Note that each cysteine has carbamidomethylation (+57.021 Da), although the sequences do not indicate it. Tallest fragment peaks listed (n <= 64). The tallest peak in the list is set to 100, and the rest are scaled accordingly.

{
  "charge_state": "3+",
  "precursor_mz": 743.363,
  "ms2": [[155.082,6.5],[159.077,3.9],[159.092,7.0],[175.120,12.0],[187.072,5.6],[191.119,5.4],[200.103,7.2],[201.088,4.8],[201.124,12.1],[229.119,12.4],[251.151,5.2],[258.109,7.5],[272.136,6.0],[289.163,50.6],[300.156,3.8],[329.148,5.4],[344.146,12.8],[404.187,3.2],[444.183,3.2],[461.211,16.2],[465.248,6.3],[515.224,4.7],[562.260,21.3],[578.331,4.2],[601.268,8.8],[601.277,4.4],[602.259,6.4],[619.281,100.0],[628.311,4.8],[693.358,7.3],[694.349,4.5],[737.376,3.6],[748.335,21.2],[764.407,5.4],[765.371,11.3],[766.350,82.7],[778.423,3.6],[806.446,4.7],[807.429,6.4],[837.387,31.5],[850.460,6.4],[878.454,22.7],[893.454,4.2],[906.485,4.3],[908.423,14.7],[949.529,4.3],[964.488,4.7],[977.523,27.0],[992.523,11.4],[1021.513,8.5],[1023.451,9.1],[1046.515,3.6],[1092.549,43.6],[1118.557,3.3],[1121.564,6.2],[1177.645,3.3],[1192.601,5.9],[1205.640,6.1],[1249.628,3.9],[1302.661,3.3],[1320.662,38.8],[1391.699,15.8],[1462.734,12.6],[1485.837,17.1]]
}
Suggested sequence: AGAEWLHLVDLDAAFGTGDNR (very high)
Modifications: none
Molecular formula: C98H146N28O32
Explained intensity: 85%
Bonds covered: 18 of 20
Source protein: Phosphoribosyl isomerase A (priA1, A0ABY3Z9H4)
Protein positions: 44-64
Organism: Streptomyces rimosus
Residues the ladder does not order: A1-A3
What each peak is: y1 (175.120), y2 (289.163), y3 (404.187), y4 (461.211), y5 (562.260), y6 (619.281), y7 (766.350), y8 (837.387), y9 (908.423), y10 (1023.451), b3 (200.103), b4 (329.148), b5 (515.224), b6 (628.311), b7 (765.371), b8 (878.454), b9 (977.523), b10 (1092.549), b11 (1205.640), b12 (1320.662), b13 (1391.699), b14 (1462.734), y2-NH3 (272.136), y4-NH3 (444.183), y6-H2O (601.268), y6-NH3 (602.259), y7-H2O (748.335), b12-H2O (1302.661), a7 (737.376), a8 (850.460), a9 (949.529), a11 (1177.645), internal GT (159.077), internal DA (187.072), internal AE (201.088), internal DL-CO (201.124), internal DL (229.119), internal LH (251.151), internal GAE (258.109), internal LDA (300.156), internal DLD (344.146), internal HLVD (465.248), imm. W (159.092)

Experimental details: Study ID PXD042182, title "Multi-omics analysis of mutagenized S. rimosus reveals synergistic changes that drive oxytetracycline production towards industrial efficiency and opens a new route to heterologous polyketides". Organism of origin: Streptomyces rimosus subsp. rimosus. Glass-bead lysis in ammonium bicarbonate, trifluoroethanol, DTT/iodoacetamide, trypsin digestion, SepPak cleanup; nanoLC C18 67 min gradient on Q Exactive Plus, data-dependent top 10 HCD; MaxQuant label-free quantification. Experimental condition: material: cells. Digestion was done with trypsin. These are deconvoluted peaks, so an ion of higher charge, the precursor included, can appear at its 1+ m/z.